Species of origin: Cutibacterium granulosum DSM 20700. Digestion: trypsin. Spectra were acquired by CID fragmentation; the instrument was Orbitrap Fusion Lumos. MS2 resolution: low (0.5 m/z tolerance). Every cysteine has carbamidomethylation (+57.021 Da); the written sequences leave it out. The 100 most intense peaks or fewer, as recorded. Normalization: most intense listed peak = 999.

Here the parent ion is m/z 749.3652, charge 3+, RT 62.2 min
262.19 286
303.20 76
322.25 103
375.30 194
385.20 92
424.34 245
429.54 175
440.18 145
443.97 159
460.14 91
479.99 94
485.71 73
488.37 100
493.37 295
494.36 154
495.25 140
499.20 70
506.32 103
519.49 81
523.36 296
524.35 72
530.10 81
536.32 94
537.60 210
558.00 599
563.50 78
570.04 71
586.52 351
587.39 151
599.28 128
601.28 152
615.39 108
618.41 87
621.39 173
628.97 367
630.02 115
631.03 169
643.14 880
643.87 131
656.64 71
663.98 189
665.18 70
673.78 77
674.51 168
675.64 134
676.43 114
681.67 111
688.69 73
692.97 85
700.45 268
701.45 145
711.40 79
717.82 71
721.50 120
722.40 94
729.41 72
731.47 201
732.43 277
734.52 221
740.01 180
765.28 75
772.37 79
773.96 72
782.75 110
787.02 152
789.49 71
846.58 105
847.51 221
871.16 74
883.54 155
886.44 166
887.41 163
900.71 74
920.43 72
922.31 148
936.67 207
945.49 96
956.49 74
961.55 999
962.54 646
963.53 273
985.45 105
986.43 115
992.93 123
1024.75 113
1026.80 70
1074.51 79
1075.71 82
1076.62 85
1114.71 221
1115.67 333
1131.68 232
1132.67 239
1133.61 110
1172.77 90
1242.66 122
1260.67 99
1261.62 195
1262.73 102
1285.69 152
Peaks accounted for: 262.19 -> y(2), 375.30 -> y(3), 488.37 -> y(4), 674.51 -> y(5), 789.49 -> y(6), 846.58 -> y(7), 961.55 -> y(8), 1074.51 -> y(9), 1131.68 -> y(10), 1260.67 -> y(11), 631.03 -> y(11)^2+, 986.43 -> b(7), 1115.67 -> b(8), 586.52 -> b(9)^2+, 1285.69 -> b(10), 643.14 -> b(10)^2+, 729.41 -> b(12)^2+, 787.02 -> b(13)^2+, 936.67 -> b(15)^2+, 992.93 -> b(16)^2+, 772.37 -> y(6)-NH3, 962.54 -> y(8) 13C
Sequence: HR[Deamidated]YENWVEGLN[Deamidated]GDWLISR (80%); or HRYEN[Deamidated]WVEGLN[Deamidated]GDWLISR (10%)
Protein match: Valine--tRNA ligase (valS, A0A9X5LTV8); Observed mass: 2245.074 Da